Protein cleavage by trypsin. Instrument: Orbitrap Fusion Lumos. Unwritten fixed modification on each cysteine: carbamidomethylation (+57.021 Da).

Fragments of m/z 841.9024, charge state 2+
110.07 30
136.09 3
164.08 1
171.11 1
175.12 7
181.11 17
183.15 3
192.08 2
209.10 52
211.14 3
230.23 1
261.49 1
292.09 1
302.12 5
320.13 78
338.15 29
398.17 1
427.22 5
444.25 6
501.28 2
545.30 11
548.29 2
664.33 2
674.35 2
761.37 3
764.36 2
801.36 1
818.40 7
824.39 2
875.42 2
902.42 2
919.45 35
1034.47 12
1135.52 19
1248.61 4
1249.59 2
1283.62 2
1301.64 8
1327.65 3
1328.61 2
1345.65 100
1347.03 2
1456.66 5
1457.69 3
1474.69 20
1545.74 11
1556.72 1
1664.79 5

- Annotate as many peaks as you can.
  175.12 → y1 +R
444.25 → y4 +PTA
545.30 → y5 +T
674.35 → y6 +E
761.37 → y7 +S
818.40 → y8 +G
919.45 → y9 +T
1034.47 → y10 +D
1135.52 → y11 +T
1248.61 → y12 +L
1345.65 → y13 +P
1474.69 → y14 +E
1545.74 → y15 +A
209.10 → b2 +HA
338.15 → b3 +E
548.29 → b5 +PL
764.36 → b7 +TD
902.42 → y9-NH3
1327.65 → y13-H2O
664.33 → y13-H2O(2+)
320.13 → b3-H2O
181.11 → a2
183.15 → int. PL-CO
211.14 → int. PL
110.07 → imm. H

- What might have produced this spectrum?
  HAEPLTDTGSETPTAR (prob. 0.99)

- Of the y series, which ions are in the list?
  y1, y4, y5, y6, y7, y8, y9, y10, y11, y12, y13, y14 and y15.

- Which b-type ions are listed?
  b2, b3, b5 and b7.